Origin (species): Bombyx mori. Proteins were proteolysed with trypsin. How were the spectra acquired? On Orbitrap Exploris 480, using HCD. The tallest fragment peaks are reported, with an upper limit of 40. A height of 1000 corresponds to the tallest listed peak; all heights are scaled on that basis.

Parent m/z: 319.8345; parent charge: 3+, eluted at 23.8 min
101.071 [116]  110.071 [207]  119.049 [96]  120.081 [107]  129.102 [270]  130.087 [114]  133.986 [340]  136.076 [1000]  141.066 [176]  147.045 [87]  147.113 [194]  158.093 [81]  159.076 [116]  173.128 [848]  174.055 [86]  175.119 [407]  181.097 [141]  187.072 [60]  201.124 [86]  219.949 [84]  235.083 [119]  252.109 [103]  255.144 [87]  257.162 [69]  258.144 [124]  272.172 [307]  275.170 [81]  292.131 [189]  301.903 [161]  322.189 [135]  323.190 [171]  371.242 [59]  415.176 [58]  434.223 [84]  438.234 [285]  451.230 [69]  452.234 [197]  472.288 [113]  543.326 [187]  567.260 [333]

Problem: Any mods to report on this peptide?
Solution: None.

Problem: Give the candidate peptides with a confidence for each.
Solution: {"YNHATVPR": "confident, 99%"}

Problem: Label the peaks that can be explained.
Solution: {"immonium H": 110.071, "immonium Y": 136.076, "y1-NH3": 158.093, "y1": 175.119, "y2-NH3": 255.144, "y2": 272.172, "y3": 371.242, "b3": 415.176, "y4": 472.288, "y5": 543.326}

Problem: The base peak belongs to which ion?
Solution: The ion immonium Y accounts for m/z 136.076: the immonium ion of tyrosine.